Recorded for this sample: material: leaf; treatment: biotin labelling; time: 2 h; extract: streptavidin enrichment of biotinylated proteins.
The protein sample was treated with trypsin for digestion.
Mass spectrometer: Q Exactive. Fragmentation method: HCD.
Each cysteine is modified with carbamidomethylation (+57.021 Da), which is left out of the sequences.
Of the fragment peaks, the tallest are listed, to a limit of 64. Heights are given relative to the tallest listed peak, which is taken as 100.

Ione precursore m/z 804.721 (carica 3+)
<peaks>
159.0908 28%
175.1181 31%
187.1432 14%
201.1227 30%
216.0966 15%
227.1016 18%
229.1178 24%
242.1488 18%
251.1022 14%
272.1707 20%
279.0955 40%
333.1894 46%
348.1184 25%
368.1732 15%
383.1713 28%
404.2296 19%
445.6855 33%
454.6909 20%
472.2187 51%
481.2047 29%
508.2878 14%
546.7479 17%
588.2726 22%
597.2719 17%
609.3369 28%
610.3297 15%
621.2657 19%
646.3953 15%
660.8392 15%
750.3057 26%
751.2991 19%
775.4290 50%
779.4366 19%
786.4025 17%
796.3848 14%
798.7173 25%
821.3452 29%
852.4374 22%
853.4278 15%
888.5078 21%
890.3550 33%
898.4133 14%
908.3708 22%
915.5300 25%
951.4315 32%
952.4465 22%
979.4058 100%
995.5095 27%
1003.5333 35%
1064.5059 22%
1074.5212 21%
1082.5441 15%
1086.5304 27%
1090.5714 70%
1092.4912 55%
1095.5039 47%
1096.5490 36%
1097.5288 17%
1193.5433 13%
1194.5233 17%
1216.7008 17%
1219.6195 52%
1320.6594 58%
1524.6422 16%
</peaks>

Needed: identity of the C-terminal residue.
Lysine, written K.

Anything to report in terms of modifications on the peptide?
No.

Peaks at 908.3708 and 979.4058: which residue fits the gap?
They sit 71.0350 apart, and that matches alanine (A) (residue mass 71.0371).

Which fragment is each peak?
y5+ 646.3953
y6+ +E 775.4290
y7+ +I 888.5078
y8+ +D 1003.5333
y9+ +S 1090.5714
y10+ +E 1219.6195
y11+ +T 1320.6594
y11++ 660.8392
b5+ 621.2657
b6+ +E 750.3057
b7+ +A 821.3452
b8+ +S 908.3708
b8++ 454.6909
b9+ +A 979.4058
b10+ +L 1092.4912
b10++ 546.7479
b11+ +T 1193.5433
b11++ 597.2719
b14+ +ESD 1524.6422
b8-H2O+ 890.3550
b8-H2O++ 445.6855
b9-H2O++ 481.2047
b11-H2O++ 588.2726
precursor-H2O+++ 798.7173
internal DI-CO 201.1227
internal DI 229.1178

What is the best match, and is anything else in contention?
* RDFSDEASALTESDIEETLRK	very high, 99%

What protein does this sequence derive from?
Phosphoenolpyruvate carboxylase (LOC104242254, A0A1U7Y8K8, Nicotiana sylvestris), residues 123 to 143; it is shared, with other genes numbering 1.